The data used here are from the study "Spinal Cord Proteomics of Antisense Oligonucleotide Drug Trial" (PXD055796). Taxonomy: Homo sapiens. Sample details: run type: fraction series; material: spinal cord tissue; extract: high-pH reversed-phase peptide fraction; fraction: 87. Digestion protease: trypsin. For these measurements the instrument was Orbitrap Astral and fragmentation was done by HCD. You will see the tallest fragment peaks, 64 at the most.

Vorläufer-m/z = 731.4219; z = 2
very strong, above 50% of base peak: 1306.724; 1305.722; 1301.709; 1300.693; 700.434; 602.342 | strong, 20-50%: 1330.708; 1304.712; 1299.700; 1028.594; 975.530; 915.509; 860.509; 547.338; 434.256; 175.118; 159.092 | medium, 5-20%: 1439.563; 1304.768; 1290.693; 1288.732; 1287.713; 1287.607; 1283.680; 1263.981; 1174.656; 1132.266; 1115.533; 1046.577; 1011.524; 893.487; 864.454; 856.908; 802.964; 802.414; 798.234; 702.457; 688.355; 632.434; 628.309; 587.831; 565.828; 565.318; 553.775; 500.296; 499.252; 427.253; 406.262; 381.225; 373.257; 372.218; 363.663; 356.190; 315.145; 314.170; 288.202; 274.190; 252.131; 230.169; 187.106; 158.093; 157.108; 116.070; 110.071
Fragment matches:
175.118	y1 +R
288.202	y2 +L
602.342	y4 +WQ
802.414	y6 +AE
915.509	y7 +L
1028.594	y8 +L
434.256	b1 +[TMTpro]-E
547.338	b2 +L
860.509	b5 +LAE
1046.577	b6 +W
1174.656	b7 +Q
1287.713	b8 +L
157.108	y1-H2O
158.093	y1-NH3
406.262	a1
632.434	a3
314.170	int LAE
427.253	int LLAE
159.092	imm W
Match: [TMTpro]-ELLAEWQLR 0.99
Modified residues: a TMTpro tag on the N-terminus
Intensity explained: 32%
Backbone bonds with an ion: 7 of 8
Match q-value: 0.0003
From protein: Transmembrane channel-like protein 6 (TMC6, Q7Z403)
Protein positions: 410-418
Taxon: Homo sapiens
Precursor neutral mass: 1460.829 Da
Order taken from the database: A4-E5